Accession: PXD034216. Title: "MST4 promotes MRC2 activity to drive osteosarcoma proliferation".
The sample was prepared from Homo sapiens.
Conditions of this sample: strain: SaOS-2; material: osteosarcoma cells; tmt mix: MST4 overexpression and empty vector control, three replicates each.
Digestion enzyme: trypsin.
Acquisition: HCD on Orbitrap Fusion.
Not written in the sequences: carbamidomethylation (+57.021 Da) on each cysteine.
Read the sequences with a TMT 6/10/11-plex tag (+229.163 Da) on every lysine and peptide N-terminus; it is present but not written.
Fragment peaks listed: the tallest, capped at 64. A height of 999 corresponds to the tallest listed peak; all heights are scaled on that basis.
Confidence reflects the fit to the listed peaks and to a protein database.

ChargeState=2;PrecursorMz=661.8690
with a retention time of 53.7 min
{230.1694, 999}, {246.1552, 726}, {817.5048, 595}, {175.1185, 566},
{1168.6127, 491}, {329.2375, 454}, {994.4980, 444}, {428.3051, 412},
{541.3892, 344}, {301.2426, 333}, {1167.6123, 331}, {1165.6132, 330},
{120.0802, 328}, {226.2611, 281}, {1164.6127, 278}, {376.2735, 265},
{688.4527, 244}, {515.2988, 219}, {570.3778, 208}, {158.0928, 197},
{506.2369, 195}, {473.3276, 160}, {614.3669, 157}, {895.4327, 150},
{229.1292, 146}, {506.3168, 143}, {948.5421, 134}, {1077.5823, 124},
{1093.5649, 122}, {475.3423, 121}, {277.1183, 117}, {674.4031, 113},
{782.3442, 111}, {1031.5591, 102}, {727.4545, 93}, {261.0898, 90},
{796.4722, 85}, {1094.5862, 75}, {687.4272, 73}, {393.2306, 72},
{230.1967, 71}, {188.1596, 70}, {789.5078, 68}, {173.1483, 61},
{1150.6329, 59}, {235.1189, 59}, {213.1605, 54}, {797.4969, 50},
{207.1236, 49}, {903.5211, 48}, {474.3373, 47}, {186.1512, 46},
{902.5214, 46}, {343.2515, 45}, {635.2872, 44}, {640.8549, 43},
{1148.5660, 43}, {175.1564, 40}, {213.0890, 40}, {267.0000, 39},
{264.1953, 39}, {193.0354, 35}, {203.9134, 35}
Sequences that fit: {"VVLFEMEAR": 0.99}
Formula: C57[13C]4H100N13[15N]O16S
Theoretical neutral mass: 1321.7267 Da
Error: -2.5 ppm
Explained intensity: 59%
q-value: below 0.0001
Protein match: Copine-3 (CPNE3, O75131)
Location: 140-148
Species: Homo sapiens
Assignments:
{230.1694, 999} "cleaved tag", {246.1552, 726} "y2", {817.5048, 595} "b5", {175.1185, 566} "y1",
{1168.6127, 491} "?", {329.2375, 454} "b1", {994.4980, 444} "y8", {428.3051, 412} "b2",
{541.3892, 344} "b3", {301.2426, 333} "a1", {1167.6123, 331} "?", {1165.6132, 330} "?",
{120.0802, 328} "imm F", {226.2611, 281} "?", {1164.6127, 278} "?", {376.2735, 265} "?",
{688.4527, 244} "b4", {515.2988, 219} "?", {570.3778, 208} "?", {158.0928, 197} "y1-NH3",
{506.2369, 195} "y4", {473.3276, 160} "?", {614.3669, 157} "?", {895.4327, 150} "y7",
{229.1292, 146} "y2-NH3", {506.3168, 143} "?", {948.5421, 134} "b6", {1077.5823, 124} "b7",
{1093.5649, 122} "?", {475.3423, 121} "?", {277.1183, 117} "int. FE", {674.4031, 113} "?",
{782.3442, 111} "y6", {1031.5591, 102} "?", {727.4545, 93} "?", {261.0898, 90} "int. EM",
{796.4722, 85} "?", {1094.5862, 75} "?", {687.4272, 73} "?", {393.2306, 72} "?",
{230.1967, 71} "?", {188.1596, 70} "?", {789.5078, 68} "a5", {173.1483, 61} "?",
{1150.6329, 59} "?", {235.1189, 59} "?", {213.1605, 54} "int. VL", {797.4969, 50} "?",
{207.1236, 49} "?", {903.5211, 48} "?", {474.3373, 47} "?", {186.1512, 46} "?",
{902.5214, 46} "?", {343.2515, 45} "?", {635.2872, 44} "?", {640.8549, 43} "?",
{1148.5660, 43} "?", {175.1564, 40} "?", {213.0890, 40} "?", {267.0000, 39} "?",
{264.1953, 39} "?", {193.0354, 35} "?", {203.9134, 35} "?"